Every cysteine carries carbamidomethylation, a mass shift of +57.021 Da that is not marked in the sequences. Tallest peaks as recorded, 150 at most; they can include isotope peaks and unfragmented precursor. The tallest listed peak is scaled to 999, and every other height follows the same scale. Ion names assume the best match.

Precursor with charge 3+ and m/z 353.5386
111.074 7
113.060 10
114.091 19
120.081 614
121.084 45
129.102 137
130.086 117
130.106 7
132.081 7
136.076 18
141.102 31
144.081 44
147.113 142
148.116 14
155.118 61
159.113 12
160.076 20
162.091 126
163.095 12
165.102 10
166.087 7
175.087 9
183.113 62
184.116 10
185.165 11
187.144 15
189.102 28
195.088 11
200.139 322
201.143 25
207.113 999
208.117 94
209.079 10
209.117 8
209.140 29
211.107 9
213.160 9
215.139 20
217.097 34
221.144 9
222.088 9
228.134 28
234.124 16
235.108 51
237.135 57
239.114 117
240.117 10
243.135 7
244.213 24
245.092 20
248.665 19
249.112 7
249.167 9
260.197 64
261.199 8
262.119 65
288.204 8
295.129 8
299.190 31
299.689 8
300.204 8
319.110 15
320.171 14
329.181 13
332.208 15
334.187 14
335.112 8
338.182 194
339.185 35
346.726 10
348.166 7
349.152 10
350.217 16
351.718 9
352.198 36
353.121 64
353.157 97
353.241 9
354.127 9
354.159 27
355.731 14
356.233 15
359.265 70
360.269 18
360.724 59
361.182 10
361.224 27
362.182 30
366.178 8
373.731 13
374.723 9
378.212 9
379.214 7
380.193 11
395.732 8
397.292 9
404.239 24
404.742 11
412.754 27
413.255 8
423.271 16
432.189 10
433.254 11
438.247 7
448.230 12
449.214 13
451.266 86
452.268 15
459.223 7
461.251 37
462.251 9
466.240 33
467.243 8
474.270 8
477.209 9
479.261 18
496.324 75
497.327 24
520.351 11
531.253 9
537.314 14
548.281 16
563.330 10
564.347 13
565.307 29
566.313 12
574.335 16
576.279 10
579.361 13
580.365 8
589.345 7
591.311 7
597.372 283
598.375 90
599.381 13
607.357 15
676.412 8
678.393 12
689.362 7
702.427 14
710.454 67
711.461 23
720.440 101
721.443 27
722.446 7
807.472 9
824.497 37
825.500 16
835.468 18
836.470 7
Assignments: {"147.113": "y1", "260.197": "y2", "359.265": "y3", "496.324": "y4", "248.665": "y4++", "597.372": "y5", "299.190": "y5++", "710.454": "y6", "355.731": "y6++", "824.497": "y7", "412.754": "y7++", "235.108": "b2", "349.152": "b3", "129.102": "y1-H2O", "130.086": "y1-NH3", "579.361": "y5-H2O", "346.726": "y6-H2O++", "807.472": "y7-NH3", "404.239": "y7-NH3++", "217.097": "b2-H2O", "207.113": "a2", "185.165": "int(VL-CO)", "187.144": "int(IT-CO)", "200.139": "int(NI-CO)", "209.140": "int(HV-CO)", "213.160": "int(VL)", "215.139": "int(IT)", "228.134": "int(NI)", "234.124": "int(FN-CO)", "237.135": "int(HV)", "239.114": "int(TH)", "262.119": "int(FN)", "320.171": "int(THV-H2O)", "329.181": "int(NIT)", "334.187": "int(ITH-H2O)", "338.182": "int(THV)", "350.217": "int(HVL)", "352.198": "int(ITH)", "451.266": "int(ITHV)", "466.240": "int(NITH)", "120.081": "immonium F", "121.084": "immonium F iso1", "130.106": "y1-H2O iso1", "148.116": "y1 iso1", "201.143": "int(NI-CO) iso1", "208.117": "a2 iso1", "209.117": "a2 iso2", "240.117": "int(TH) iso1", "249.167": "y4++ iso1", "261.199": "y2 iso1", "299.689": "y5++ iso1", "339.185": "int(THV) iso1", "360.269": "y3 iso1", "404.742": "y7-NH3++ iso1", "413.255": "y7++ iso1", "452.268": "int(ITHV) iso1", "467.243": "int(NITH) iso1", "497.327": "y4 iso1", "580.365": "y5-H2O iso1", "598.375": "y5 iso1", "599.381": "y5 iso2", "711.461": "y6 iso1", "825.500": "y7 iso1"}
Putative peptide: SFNITHVLK
P(correct): 0.99
Modifications: none
Formula: C49H79N13O13
Calculated mass: 1057.5920 Da
Mass error: +1.8 ppm
Intensity explained: 73%
Bonds covered: 7 of 8
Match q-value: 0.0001
Protein match: Glutamate synthase beta subunit, putative (EHI_110520, C4LUA1)
Residues: 3-11
Protein's organism: Entamoeba histolytica
Order not fixed by the main ion series: S1-F2

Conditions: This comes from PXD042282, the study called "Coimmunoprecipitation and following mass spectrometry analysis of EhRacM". This sample is of Entamoeba histolytica HM-1:IMSS origin. For digestion, trypsin was used. The mass spectrometer was Orbitrap Fusion Lumos.